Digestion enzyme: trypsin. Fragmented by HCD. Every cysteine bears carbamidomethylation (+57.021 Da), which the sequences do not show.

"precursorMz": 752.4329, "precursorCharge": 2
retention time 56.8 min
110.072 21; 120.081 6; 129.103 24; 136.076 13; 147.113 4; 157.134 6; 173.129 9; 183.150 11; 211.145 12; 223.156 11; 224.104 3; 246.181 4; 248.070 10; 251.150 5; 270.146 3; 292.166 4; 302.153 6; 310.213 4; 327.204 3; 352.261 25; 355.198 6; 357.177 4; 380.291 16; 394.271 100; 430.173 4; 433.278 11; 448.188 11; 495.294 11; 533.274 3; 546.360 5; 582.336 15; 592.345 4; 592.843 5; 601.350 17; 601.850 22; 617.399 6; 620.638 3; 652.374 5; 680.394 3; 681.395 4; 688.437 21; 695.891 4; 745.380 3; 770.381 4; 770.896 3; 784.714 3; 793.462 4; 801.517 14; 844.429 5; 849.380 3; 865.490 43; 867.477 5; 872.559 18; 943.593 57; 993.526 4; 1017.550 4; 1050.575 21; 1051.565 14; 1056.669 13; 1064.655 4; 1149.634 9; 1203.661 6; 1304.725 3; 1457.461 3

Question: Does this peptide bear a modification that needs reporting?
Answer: No.

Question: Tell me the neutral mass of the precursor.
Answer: In daltons, 1502.851, from (m/z − 1.00728) × 2.

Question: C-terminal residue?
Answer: Lysine, symbol K.

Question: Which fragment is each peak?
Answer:
y1 +K 147.113
y4 +SAK 433.278
y5 +L 546.360
y6 +A 617.399
y7 +A 688.437
y8 +I 801.517
y9 +A 872.559
y10 +A 943.593
y11 +I 1056.669
y13^2 +SC 652.374
y14^2 +S 695.891
b4 448.188
y1-H2O 129.103
b3-H2O 270.146
b4-H2O 430.173
a2 173.129
internal AAIA 327.204

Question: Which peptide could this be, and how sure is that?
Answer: LSSCIAAIAALSAKK (99%)

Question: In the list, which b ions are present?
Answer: b4.

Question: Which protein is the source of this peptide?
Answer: Zinc finger protein 532 (ZNF532, Q9HCE3), residues 267 to 281.